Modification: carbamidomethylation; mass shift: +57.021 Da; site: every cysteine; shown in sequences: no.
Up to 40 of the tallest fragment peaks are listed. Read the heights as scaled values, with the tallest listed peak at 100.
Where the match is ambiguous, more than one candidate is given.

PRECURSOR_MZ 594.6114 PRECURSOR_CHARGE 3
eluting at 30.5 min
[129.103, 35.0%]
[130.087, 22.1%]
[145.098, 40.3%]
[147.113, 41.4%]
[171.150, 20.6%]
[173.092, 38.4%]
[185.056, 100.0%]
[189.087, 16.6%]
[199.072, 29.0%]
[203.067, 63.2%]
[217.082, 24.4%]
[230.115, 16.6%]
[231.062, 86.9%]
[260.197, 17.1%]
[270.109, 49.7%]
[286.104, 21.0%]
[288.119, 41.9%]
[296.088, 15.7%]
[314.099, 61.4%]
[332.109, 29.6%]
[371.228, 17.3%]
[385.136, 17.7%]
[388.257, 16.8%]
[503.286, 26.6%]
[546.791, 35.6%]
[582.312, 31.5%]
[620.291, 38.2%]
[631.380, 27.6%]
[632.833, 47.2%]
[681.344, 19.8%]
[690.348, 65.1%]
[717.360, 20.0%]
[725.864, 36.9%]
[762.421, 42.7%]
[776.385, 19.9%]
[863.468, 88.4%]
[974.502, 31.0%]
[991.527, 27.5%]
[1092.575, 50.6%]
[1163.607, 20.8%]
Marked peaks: 147.113 y1 +K, 260.197 y2 +L, 388.257 y3 +Q, 503.286 y4 +D, 631.380 y5 +K, 762.421 y6 +M, 863.468 y7 +T, 991.527 y8 +Q, 1092.575 y9 +T, 546.791 y9^2, 1163.607 y10 +A, 582.312 y10^2, 632.833 y11^2 +T, 690.348 y12^2 +D, 725.864 y13^2 +A, 776.385 y14^2 +T, 231.062 b2 +DD, 332.109 b3 +T, 129.103 y1-H2O, 130.087 y1-NH3, 371.228 y3-NH3, 974.502 y8-NH3, 681.344 y12-H2O^2, 314.099 b3-H2O, 385.136 b4-H2O, 203.067 a2, 145.098 internal TA-CO, 173.092 internal TA, 189.087 internal DT-CO, 199.072 internal DT-H2O, 217.082 internal DT, 230.115 internal TQ, 270.109 internal DTA-H2O, 288.119 internal DTA
Peptide matches:
1. DDTADTATQTMKDQLK (confidence 99%)
Mods: none; Chemical formula: C71H120N20O31S; Bond coverage: 14 of 15; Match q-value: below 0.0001; Organism: Gibberella zeae; Order taken from the database: none

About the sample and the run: In terms of species, the sample is from Fusarium graminearum. Proteins were subjected to digestion with trypsin. Note that the instrument was Q Exactive.